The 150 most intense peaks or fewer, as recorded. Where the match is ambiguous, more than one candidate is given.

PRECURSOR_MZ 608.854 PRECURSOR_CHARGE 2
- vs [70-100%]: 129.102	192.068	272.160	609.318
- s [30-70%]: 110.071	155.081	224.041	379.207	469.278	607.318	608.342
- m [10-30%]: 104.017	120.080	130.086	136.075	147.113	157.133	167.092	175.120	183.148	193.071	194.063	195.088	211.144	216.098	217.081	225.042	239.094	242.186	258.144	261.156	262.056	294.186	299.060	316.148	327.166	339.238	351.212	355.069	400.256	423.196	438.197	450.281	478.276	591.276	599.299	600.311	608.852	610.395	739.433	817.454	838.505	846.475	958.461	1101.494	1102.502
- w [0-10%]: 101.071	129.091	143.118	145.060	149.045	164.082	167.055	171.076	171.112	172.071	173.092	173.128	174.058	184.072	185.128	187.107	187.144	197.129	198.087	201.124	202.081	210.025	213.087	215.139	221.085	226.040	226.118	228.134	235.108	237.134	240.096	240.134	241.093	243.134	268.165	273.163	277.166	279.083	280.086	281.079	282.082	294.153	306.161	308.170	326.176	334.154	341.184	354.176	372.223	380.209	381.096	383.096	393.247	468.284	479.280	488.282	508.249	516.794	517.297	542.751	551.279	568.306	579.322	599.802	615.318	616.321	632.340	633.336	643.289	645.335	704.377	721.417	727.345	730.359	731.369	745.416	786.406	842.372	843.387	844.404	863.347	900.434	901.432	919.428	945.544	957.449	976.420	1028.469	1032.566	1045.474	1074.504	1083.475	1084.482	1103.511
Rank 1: AIGHVEPIKPGV (secure)
Formula: C56H93N15O15
Calculated mass: 1215.6976 Da
Backbone bonds with an ion: 7 of 11
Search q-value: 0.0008
Identified fragments: 272.160 is y3 | 400.256 is y4 | 739.433 is y7 | 838.505 is y8 | 488.282 is y9(2+) | 1032.566 is y10 | 516.794 is y10(2+) | 185.128 is b2 | 379.207 is b4 | 478.276 is b5 | 704.377 is b7 | 817.454 is b8 | 945.544 is b9 | 721.417 is y7-18 | 157.133 is a2 | 351.212 is a4 | 450.281 is a5 | 608.852 is prec(2+) | 294.153 is GHV internal | 308.170 is IGH internal | 339.238 is PIK internal | 423.196 is GHVE internal | 468.284 is EPIK internal | 110.071 is Imm-H | 273.163 is y3 iso1 | 380.209 is b4 iso1 | 479.280 is b5 iso1 | 517.297 is y10(2+) iso1

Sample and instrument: Digested with trypsin. The mass spectrometer used for acquisition was Q Exactive HF.